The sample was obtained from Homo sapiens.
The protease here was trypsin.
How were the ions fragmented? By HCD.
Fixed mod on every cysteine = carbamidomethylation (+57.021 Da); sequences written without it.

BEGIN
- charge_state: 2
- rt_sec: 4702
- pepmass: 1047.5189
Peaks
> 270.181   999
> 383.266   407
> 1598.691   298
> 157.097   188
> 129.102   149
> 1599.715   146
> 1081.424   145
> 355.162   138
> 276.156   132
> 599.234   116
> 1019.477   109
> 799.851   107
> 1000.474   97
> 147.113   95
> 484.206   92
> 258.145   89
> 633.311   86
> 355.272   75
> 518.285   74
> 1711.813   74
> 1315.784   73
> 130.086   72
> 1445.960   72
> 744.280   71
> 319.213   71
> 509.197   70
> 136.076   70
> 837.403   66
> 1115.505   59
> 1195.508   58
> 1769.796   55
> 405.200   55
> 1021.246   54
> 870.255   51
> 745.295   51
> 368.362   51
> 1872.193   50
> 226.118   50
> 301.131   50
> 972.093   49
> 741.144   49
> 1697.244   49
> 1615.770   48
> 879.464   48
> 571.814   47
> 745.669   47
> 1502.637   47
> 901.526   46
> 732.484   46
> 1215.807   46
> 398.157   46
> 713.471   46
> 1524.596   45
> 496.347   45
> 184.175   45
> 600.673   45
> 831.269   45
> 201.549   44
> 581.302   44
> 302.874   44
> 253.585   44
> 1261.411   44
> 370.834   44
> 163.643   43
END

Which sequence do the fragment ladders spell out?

The 2+ precursor at m/z 1047.5189 corresponds to a neutral mass of 2093.023 Da.

y ions in order from the C-terminus, measured from water plus a proton (19.018):
y1 147.113: +128.095 = K
y2 276.156: +129.043 = E
y3 405.200: +129.044 = E
y4 518.285: +113.085 = L/I
y5 633.311: +115.026 = D
y7 837.403: +204.092 = perhaps F + G (order unknown)
y8 1000.474: +163.071 = Y
y9 1115.505: +115.031 = D
y ion 1598.691: +483.186 = a gap that this step does not resolve
MH+ - last y ion: 495.34 = a gap that this step does not resolve

In the b series, reading runs from the N-terminus and begins at a proton (1.007):
b ion 157.097: +156.090 = perhaps R, or G + V (order unknown)
b ion 270.181: +113.084 = L/I
b ion 383.266: +113.085 = L/I
b ion 496.347: +113.081 = L/I

Reading, N- to C-terminus: <gap 156.090>LLL<gap 483.186>DY<gap 204.092>DLEEK (unresolved stretches are given as masses). L stands for leucine or isoleucine, which have the same mass.

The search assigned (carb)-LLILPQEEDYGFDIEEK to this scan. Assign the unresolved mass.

156.090 = (carb)-L (calculated 156.090)
483.186 = PQEE (calculated 483.197)
204.092 = GF (calculated 204.090)
The whole peptide comes to 2093.020 Da, against 2093.023 measured.

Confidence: 99%
Matched peaks: 147.113 -> y1, 276.156 -> y2, 405.200 -> y3, 518.285 -> y4, 633.311 -> y5, 837.403 -> y7, 1000.474 -> y8, 1115.505 -> y9, 1598.691 -> y13, 799.851 -> y13++, 157.097 -> b1, 270.181 -> b2, 383.266 -> b3, 496.347 -> b4, 130.086 -> y1-NH3, 258.145 -> y2-H2O, 129.102 -> a1, 355.272 -> a3, 226.118 -> internal PQ, 355.162 -> internal PQE, 484.206 -> internal PQEE, 599.234 -> internal PQEED, 136.076 -> Imm-Y